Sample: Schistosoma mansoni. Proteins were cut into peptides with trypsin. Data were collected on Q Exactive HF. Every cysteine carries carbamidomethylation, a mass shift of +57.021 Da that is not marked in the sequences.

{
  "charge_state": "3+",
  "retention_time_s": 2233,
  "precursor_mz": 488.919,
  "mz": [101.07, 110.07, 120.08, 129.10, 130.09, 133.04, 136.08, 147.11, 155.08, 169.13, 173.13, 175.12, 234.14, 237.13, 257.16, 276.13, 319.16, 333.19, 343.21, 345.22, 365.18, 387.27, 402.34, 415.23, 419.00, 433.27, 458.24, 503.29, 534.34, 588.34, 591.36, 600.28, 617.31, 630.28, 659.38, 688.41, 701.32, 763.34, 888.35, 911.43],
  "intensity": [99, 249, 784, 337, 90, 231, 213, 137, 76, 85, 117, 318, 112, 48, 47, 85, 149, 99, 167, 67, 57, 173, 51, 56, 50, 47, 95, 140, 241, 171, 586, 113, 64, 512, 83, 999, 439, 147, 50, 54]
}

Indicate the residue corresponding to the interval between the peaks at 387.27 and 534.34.
Observed 147.07, residue mass 147.07, matched to phenylalanine (F).

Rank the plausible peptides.
KQM(ox)VNCPGFLVR - very high, 99%

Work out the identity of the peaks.
y6 688.41, b2-H2O^2 120.08, y5 591.36, y1 175.12, y4 534.34, immonium C(cam) 133.04, y3 387.27, b5-NH3 600.28, immonium Q 101.07, int PG 155.08, b5 617.31, int PGFL 415.23, b2 257.16

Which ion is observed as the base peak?
m/z 688.41 represents y6, namely the last 6 residues (PGFLVR), charge 1+.